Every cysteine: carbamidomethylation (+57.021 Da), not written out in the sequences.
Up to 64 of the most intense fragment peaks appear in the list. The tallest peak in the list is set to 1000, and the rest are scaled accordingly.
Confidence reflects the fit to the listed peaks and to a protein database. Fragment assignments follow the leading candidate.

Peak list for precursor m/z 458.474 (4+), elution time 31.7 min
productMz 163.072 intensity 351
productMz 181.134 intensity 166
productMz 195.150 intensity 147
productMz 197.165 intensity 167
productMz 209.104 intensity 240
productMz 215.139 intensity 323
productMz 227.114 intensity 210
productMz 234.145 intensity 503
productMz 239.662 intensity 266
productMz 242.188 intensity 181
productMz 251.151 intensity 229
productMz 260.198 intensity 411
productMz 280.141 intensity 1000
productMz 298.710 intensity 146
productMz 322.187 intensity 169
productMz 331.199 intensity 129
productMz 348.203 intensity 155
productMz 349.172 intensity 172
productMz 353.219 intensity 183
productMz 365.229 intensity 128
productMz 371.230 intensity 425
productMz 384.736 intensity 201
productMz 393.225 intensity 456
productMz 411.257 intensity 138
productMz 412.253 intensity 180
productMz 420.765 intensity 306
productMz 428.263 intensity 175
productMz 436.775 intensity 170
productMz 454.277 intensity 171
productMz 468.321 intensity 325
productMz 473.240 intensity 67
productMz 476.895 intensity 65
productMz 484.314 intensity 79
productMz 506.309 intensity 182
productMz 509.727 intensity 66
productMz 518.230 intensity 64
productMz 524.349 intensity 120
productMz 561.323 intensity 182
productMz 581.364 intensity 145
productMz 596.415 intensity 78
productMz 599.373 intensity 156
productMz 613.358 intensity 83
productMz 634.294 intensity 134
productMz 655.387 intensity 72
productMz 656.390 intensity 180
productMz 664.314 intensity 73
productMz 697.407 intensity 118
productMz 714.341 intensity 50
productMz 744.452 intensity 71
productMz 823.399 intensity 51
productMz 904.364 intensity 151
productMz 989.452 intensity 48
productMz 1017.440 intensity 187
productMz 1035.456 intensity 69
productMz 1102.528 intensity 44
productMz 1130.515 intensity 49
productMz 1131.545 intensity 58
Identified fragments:
y2	163.072
b3	280.141
b4	393.225
b5	506.309
b11	1102.528
b14^2	714.341
a4	365.229
Best match: AAHLLGGETDHSHTLQSG (confidence 0.90)
Mods: none
Theoretical neutral mass: 1829.8656 Da
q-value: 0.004
Species: Salmo salar
Measured neutral mass: 1829.867 Da
Residues whose order the peaks leave open: A1-H3, G6-H11, S12-T14, L15-Q16, S17-G18

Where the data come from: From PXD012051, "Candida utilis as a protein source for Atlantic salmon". The biological source of the sample is Salmo salar. Experimental condition: material: blood plasma. The peptides come from proteins digested with trypsin. Measured on Q Exactive.